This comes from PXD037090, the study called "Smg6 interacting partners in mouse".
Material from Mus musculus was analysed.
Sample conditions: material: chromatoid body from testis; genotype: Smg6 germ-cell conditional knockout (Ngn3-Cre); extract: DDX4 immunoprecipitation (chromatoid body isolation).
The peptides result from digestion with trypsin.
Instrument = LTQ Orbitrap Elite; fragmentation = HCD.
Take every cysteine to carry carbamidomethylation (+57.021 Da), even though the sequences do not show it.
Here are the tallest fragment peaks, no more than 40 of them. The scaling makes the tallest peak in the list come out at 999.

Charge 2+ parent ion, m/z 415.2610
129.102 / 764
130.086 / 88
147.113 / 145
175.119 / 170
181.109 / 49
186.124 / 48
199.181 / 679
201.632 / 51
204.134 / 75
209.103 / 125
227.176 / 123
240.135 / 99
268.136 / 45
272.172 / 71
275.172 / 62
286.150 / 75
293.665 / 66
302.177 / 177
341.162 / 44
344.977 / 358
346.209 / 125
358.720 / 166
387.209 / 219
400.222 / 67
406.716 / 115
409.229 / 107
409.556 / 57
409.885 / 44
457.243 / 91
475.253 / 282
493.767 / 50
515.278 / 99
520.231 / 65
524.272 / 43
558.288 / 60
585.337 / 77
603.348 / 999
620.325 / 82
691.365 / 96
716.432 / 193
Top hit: LIKEAAGK
Certainty: 0.99
Modified residues: none
Molecular formula: C37H68N10O11
Calculated mass: 828.5069 Da
Backbone bonds with an ion: 7 of 7
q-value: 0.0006
Measured neutral mass: 828.507 Da
Fragment assignments:
mz,ion
129.102,y_1-18
130.086,y_1-17
147.113,y_1
186.124,y_2-18
199.181,a_2
204.134,y_2
227.176,b_2
275.172,y_3
293.665,y_6-17^2
302.177,y_6^2
346.209,y_4
358.720,y_7^2
400.222,internal KEAA
457.243,y_5-18
475.253,y_5
585.337,y_6-18
603.348,y_6
716.432,y_7